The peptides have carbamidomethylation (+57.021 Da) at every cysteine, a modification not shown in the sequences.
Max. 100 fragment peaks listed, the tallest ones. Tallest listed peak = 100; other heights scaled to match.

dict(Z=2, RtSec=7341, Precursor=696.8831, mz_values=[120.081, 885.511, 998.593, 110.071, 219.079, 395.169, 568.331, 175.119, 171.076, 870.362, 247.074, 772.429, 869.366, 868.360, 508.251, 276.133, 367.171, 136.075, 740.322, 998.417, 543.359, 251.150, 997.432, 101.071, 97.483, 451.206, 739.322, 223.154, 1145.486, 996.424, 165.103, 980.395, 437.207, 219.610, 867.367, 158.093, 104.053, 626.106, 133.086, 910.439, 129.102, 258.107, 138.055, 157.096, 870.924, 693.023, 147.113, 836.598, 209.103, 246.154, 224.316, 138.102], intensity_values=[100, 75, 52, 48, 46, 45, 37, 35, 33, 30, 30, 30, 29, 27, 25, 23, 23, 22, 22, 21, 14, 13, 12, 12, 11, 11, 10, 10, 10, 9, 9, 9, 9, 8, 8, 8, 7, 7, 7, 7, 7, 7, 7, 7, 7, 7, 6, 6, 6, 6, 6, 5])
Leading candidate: DAAHLLNDALAIR
Confidence: firm, 99%
Molecular formula: C60H101N19O19; Theoretical neutral mass: 1391.7521 Da; Mass error: -0.3 ppm; Intensity explained: 39%; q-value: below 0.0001; From protein: Kinesin light chain 2 (Klc2, O88448); Location: 257-269; Species: Mus musculus
Labelled peaks:
885.51	y8
998.59	y9
110.07	imm H
395.17	b4
568.33	y10^2
175.12	y1
772.43	y7
508.25	b5
367.17	a4
543.36	y5
158.09	y1-NH3
258.11	b3

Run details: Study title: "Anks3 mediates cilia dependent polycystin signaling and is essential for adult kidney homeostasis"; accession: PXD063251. The specimen is from Mus musculus. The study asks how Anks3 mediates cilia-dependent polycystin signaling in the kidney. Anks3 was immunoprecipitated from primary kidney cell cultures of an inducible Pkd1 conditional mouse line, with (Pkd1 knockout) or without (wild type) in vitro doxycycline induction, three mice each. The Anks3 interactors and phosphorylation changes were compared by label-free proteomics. Digestion protease: trypsin. These spectra were measured on Q Exactive Plus.